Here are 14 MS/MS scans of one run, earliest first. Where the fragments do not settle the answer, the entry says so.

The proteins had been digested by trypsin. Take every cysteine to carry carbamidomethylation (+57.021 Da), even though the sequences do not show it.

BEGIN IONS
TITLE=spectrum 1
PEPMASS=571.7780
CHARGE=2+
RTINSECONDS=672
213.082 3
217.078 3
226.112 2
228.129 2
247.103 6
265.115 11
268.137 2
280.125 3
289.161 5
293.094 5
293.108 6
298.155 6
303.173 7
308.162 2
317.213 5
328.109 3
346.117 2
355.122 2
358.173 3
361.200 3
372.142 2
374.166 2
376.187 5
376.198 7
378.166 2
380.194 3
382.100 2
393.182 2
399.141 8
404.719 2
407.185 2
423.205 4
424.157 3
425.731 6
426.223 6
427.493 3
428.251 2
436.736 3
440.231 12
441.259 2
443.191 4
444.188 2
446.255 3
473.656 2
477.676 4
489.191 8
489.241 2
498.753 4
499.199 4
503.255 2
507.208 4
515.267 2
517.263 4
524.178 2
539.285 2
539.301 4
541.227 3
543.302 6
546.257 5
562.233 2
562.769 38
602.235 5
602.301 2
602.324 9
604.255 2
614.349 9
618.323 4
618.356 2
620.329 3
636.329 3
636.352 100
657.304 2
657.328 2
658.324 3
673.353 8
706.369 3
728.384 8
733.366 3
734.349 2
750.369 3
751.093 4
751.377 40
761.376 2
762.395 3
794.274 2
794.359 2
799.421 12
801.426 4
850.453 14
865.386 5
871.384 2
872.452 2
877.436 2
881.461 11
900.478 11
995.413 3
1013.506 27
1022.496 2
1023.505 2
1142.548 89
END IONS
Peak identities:
mz,ion
303.173,y3
440.231,y4
539.301,y5
636.352,y6
751.377,y7
376.198,y7 2+
850.453,y8
425.731,y8 2+
1013.506,y9
293.108,b2
507.208,b4
604.255,b5
423.205,y4-NH3
733.366,y7-H2O
734.349,y7-NH3
498.753,y9-NH3 2+
374.166,b3-H2O
489.191,b4-H2O
265.115,a2
562.769,p-H2O 2+
1142.548,p
378.166,int(YVD)
Interpretation: EYVDPVHAGR (99%)
Cleavages seen: 7 of 9
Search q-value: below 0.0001

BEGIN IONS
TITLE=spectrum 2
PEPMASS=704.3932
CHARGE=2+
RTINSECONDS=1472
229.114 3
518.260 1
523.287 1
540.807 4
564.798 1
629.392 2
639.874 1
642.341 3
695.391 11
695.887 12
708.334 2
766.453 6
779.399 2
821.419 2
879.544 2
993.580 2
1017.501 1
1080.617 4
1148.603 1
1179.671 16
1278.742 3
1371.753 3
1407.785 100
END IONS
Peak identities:
mz,ion
629.392,y5
766.453,y6
993.580,y8
1080.617,y9
540.807,y9 2+
1179.671,y10
1278.742,y11
639.874,y11 2+
229.114,b2
642.341,b6
779.399,b7
518.260,b9 2+
1148.603,b10
1017.501,b9-H2O
695.391,p-H2O 2+
695.887,p-NH3 2+
1407.785,p
Interpretation: EVVSNLHQQLIK (99%)
Cleavages seen: 8 of 11
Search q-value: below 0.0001

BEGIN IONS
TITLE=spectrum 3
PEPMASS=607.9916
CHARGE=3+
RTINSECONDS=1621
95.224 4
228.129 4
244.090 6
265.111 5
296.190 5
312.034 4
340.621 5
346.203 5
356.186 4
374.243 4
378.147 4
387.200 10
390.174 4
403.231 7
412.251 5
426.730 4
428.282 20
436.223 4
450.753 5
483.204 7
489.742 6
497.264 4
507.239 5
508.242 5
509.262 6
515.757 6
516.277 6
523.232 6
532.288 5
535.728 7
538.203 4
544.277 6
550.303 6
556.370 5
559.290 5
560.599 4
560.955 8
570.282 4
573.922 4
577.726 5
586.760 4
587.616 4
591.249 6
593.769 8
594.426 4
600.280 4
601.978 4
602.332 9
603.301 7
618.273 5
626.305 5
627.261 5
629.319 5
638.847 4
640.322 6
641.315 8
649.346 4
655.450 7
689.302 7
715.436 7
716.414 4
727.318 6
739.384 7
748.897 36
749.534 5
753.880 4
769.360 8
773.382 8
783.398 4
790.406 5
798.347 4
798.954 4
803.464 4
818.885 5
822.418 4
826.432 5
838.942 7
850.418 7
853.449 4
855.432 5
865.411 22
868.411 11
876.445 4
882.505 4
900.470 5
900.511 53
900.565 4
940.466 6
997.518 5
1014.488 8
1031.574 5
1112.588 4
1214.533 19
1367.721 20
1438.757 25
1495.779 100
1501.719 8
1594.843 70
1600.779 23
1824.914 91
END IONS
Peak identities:
mz,ion
715.436,y6
1367.721,y12
1438.757,y13
1495.779,y14
1594.843,y15
532.288,y15 3+
641.315,b8
739.384,y14-H2O 2+
838.942,y16-NH3 2+
Interpretation: GAVVGAADSEHIELVAKR (85%)
Cleavages seen: 6 of 17
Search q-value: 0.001

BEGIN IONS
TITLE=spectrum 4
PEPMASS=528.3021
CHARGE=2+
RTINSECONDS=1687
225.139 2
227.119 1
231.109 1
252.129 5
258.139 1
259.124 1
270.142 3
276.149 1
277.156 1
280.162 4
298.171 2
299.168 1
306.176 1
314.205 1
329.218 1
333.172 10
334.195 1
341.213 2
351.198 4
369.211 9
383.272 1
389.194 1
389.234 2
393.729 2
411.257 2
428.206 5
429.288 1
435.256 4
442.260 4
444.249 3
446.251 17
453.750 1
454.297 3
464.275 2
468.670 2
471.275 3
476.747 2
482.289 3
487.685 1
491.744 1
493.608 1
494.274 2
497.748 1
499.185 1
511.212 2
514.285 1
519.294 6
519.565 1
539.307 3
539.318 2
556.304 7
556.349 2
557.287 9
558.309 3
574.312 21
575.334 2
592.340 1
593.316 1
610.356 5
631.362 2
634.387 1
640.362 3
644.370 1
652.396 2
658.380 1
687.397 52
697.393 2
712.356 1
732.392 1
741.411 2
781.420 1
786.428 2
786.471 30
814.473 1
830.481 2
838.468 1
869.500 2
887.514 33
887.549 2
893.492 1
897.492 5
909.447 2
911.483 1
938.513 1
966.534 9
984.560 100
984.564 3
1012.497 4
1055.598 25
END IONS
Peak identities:
mz,ion
276.149,y2
333.172,y3
446.251,y4
574.312,y5
687.397,y6
786.471,y7
393.729,y7 2+
887.514,y8
984.564,y9
270.142,b3
369.211,b4
482.289,b5
610.356,b6
258.139,y2-H2O
259.124,y2-NH3
556.304,y5-H2O
557.287,y5-NH3
869.500,y8-H2O
435.256,y8-H2O 2+
966.534,y9-H2O
252.129,b3-H2O
351.198,b4-H2O
464.275,b5-H2O
592.340,b6-H2O
593.316,b6-NH3
341.213,a4
454.297,a5
519.294,p-H2O 2+
1055.598,p
280.162,int(PTV-H2O)
298.171,int(PTV)
299.168,int(QIG)
314.205,int(TVL)
411.257,int(PTVL)
442.260,int(TVLQ)
652.396,int(PTVLQI)
Interpretation: APTVLQIGEK (99%)
Cleavages seen: 8 of 9
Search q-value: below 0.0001

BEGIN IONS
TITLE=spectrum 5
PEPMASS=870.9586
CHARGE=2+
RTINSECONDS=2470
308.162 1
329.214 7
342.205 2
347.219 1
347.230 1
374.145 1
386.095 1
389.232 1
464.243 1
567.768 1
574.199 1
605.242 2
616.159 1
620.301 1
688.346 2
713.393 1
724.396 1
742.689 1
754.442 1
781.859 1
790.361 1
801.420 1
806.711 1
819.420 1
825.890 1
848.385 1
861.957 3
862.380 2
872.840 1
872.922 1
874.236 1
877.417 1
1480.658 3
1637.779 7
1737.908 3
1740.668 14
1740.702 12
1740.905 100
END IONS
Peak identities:
mz,ion
347.230,y3
754.442,y6
329.214,b3
688.346,b6
567.768,b11 2+
861.957,p-H2O 2+
1740.905,p
Interpretation: TKVEETGGANFIFVTK (90%)
Cleavages seen: 5 of 15
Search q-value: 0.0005

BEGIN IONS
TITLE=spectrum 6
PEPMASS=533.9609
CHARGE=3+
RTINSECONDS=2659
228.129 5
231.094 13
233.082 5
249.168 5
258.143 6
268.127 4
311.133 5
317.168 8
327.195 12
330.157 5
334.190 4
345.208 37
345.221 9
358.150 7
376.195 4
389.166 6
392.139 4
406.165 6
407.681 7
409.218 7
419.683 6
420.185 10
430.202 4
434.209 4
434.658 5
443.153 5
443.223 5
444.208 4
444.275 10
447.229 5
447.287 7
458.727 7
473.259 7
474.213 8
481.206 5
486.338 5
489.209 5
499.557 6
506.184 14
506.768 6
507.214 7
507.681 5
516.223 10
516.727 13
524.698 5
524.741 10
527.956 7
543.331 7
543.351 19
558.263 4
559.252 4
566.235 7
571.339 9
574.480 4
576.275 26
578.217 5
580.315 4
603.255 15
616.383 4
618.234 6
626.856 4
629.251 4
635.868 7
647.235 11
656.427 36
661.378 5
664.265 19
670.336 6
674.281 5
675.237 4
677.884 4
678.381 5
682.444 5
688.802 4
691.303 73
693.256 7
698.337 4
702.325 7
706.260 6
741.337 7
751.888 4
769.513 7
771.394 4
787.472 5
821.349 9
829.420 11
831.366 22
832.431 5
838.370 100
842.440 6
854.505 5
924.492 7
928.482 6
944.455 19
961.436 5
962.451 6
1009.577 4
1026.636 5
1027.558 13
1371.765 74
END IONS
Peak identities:
mz,ion
345.208,y3
444.275,y4
543.351,y5
656.427,y6
769.513,y7
1026.636,y9
571.339,y10 2+
635.868,y11 2+
1371.765,y12
330.157,b3
702.325,b6
831.366,b7
944.455,b8
327.195,y3-H2O
626.856,y11-H2O 2+
677.884,y12-NH3 2+
407.681,b7-NH3 2+
527.956,p-H2O 3+
474.213,int(TEDK)
678.381,y12-NH3 2+ isotope
Interpretation: DLTEDKEIIVVPTK (99%)
Cleavages seen: 10 of 13
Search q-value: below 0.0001

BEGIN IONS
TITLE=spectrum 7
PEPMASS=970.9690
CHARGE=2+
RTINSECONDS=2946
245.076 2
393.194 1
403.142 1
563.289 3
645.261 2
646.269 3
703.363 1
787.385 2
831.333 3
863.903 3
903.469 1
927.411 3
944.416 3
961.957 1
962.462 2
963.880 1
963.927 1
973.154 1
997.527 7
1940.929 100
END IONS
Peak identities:
mz,ion
393.194,y3
563.289,y5
787.385,y7
997.527,y9
863.903,y16 2+
645.261,b6
831.333,b8
944.416,b9
961.957,p-H2O 2+
962.462,p-NH3 2+
1940.929,p
Interpretation: TLDEADGEIPLSHGIMSR (90%)
Cleavages seen: 7 of 17
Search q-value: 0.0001

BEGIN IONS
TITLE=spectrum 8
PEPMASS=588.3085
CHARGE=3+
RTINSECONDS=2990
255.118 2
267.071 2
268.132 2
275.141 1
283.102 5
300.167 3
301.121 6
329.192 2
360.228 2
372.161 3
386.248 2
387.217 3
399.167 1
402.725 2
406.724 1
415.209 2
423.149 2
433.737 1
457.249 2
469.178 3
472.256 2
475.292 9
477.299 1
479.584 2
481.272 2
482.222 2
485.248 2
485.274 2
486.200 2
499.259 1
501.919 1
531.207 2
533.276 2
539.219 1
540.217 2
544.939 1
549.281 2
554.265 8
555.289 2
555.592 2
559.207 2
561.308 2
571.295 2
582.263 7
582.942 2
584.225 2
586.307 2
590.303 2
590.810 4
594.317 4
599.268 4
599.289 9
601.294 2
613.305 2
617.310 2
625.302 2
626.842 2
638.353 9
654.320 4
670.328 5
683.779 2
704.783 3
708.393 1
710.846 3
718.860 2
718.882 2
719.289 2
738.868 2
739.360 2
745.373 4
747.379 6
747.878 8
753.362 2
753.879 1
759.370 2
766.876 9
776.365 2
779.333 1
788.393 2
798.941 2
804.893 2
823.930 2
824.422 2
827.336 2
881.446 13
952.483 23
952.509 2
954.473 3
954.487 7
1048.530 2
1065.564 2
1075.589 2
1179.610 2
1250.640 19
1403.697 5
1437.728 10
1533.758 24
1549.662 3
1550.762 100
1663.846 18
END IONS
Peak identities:
mz,ion
475.292,y4
638.353,y5
881.446,y7
952.483,y8
1065.564,y9
533.276,y9 2+
1179.610,y10
590.303,y10 2+
1250.640,y11
718.860,y12 2+
747.379,y13 2+
1550.762,y14
1663.846,y15
555.289,y15 3+
386.248,y3-H2O
1048.530,y9-NH3
617.310,y11-NH3 2+
738.868,y13-NH3 2+
1533.758,y14-NH3
766.876,y14-H2O 2+
823.930,y15-NH3 2+
485.248,int(WANI)
747.878,y13 2+ isotope
Interpretation: VLGGWANIANEYATKR (99%)
Cleavages seen: 11 of 15
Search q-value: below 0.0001

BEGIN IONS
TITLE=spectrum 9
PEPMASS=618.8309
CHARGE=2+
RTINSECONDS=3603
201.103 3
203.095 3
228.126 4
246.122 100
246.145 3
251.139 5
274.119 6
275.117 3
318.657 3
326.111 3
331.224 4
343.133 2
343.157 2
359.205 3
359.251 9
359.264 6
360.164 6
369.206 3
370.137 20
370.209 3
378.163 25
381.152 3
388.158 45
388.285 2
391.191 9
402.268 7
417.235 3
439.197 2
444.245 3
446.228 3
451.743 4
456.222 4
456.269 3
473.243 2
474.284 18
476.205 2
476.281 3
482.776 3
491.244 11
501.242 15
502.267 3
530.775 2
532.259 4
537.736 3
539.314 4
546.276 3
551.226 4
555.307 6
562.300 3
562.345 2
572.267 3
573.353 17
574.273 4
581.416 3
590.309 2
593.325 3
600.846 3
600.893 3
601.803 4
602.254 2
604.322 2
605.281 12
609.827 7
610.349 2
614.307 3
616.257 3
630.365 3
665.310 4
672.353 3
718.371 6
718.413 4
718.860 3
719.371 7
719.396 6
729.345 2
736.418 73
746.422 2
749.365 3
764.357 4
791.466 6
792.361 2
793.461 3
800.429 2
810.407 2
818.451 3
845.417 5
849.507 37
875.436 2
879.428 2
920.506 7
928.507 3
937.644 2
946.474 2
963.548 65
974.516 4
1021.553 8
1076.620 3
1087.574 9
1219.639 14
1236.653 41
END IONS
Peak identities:
mz,ion
359.264,y3
474.284,y4
573.353,y5
736.418,y6
849.507,y7
963.548,y8
1076.620,y9
274.119,b2
388.158,b3
501.242,b4
456.269,y4-H2O
718.413,y6-H2O
719.396,y6-NH3
246.122,a2
360.164,a3
609.827,p-H2O 2+
1236.653,p
378.163,int(YVD)
391.191,int(NLY)
491.244,int(LYVD)
Interpretation: CINLYVDLVK (99%)
Cleavages seen: 7 of 9
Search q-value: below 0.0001

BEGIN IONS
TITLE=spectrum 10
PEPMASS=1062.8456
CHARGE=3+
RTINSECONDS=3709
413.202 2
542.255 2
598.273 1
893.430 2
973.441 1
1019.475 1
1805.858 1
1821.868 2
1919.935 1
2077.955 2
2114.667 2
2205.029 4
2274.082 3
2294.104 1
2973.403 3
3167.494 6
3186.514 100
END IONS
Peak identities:
mz,ion
893.430,y9
2077.955,y20
2274.082,y22
2973.403,y29
542.255,b5
1919.935,b18
2294.104,b22
3186.514,p
Interpretation: VNAQEGNSLPVSAFKDYVDGTTPSGAAAYEK (60%)

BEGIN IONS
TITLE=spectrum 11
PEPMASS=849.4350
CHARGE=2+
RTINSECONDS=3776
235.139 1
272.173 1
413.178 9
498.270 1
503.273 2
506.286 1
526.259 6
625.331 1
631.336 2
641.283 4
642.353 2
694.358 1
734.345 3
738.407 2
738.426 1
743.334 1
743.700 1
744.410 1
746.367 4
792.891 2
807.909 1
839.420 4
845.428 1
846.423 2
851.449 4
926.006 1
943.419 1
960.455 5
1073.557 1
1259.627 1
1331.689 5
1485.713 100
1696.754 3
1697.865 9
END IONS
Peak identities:
mz,ion
503.273,y4
631.336,y5
746.367,y6
845.428,y7
960.455,y8
1073.557,y9
1259.627,y10
1485.713,y12
792.891,y13 2+
625.331,b5
738.426,b6
943.419,y8-NH3
734.345,y12-H2O 2+
1697.865,p
413.178,int(PEW)
526.259,int(PEWI)
Interpretation: LVPEWIDVDQENLK (99%)
Cleavages seen: 9 of 13
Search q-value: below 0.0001

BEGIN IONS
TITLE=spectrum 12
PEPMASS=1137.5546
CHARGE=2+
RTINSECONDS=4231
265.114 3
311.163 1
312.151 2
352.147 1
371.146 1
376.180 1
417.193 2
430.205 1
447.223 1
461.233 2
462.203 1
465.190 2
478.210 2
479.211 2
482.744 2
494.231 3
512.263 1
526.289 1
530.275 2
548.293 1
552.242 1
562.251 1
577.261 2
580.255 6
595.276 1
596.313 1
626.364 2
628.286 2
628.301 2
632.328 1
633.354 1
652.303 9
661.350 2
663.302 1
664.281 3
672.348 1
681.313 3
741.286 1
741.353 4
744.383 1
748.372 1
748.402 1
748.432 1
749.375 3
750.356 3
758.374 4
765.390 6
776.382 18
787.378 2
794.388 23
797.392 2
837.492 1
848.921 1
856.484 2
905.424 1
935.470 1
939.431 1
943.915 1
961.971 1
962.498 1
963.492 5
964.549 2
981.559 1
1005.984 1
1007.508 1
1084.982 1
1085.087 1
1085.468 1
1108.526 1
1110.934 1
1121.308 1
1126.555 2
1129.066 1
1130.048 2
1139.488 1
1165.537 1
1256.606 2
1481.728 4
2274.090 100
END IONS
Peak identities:
mz,ion
494.231,y4
595.276,y5
652.303,y6
765.390,y7
963.492,y9
1126.555,y10
628.301,y11 2+
797.392,y14 2+
905.424,y16 2+
961.971,y17 2+
265.114,b2
352.147,b3
580.255,b5
681.313,b6
794.388,b7
577.261,y5-H2O
748.372,y7-NH3
1108.526,y10-H2O
447.223,b4-H2O
562.251,b5-H2O
663.302,b6-H2O
776.382,b7-H2O
2274.090,p
417.193,int(SLDT)
479.211,int(YSLD)
Interpretation: TYSLDTLPQEYPTLGTGDFR (90%)
Cleavages seen: 13 of 19
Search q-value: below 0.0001

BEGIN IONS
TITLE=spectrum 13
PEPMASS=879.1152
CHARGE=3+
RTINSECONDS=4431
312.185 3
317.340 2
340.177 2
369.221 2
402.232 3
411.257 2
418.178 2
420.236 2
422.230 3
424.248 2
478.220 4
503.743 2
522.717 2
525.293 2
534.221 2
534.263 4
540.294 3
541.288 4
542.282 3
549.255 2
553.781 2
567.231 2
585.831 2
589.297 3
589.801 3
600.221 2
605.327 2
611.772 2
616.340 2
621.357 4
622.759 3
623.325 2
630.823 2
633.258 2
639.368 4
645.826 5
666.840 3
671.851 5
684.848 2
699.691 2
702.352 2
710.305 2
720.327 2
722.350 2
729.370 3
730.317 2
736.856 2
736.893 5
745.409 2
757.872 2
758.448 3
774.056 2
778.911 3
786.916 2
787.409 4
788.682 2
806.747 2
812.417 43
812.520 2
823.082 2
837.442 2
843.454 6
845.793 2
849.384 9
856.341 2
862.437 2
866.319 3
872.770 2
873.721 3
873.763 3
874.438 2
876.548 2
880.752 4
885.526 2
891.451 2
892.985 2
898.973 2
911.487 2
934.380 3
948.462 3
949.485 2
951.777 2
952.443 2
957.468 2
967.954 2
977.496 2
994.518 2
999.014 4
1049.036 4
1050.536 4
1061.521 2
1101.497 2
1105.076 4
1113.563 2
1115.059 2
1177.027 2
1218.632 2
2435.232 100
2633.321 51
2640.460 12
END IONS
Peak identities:
mz,ion
605.327,y10 2+
812.417,y14 2+
891.451,y16 2+
948.462,y17 2+
999.014,y18 2+
2435.232,y22
411.257,b4
540.294,b5
639.368,b6
911.487,b9
621.357,b6-H2O
837.442,b8-NH3
994.518,b10-H2O
874.438,b17-NH3 2+
Interpretation: SLPIEVTNGTLEGDIKPGDITFYR (90%)
Cleavages seen: 9 of 23
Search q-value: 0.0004

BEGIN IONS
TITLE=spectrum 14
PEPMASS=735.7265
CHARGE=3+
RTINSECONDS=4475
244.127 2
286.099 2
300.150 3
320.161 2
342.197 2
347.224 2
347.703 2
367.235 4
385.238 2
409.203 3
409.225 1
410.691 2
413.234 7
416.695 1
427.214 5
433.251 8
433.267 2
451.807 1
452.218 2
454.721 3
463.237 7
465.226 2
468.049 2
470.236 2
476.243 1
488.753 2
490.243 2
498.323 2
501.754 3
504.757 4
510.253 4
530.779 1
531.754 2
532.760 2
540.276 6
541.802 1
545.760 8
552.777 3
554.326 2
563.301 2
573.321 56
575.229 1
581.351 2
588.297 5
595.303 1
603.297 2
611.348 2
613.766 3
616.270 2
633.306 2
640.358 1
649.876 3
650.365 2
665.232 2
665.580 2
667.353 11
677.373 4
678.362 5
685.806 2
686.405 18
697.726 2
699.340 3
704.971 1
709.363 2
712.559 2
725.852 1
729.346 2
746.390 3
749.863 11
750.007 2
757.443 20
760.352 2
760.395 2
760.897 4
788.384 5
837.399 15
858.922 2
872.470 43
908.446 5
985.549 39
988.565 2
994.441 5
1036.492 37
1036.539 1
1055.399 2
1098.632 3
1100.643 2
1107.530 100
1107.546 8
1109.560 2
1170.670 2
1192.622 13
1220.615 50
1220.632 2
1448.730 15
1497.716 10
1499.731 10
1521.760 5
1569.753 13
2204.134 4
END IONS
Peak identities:
mz,ion
347.224,y3
573.321,y5
686.405,y6
757.443,y7
872.470,y8
985.549,y9
1098.632,y10
433.251,b3
677.373,b5
837.399,b6
908.446,b7
454.721,b7 2+
1036.492,b8
1107.546,b9
1220.632,b10
667.353,b11 2+
1448.730,b12
760.395,b13 2+
640.358,y12-H2O 2+
410.691,b6-NH3 2+
545.760,b9-NH3 2+
1192.622,a10
413.234,int(ALID)
427.214,int(PETV)
Interpretation: LYRPFCAQALIDAIPETVK (99%)
Cleavages seen: 12 of 18
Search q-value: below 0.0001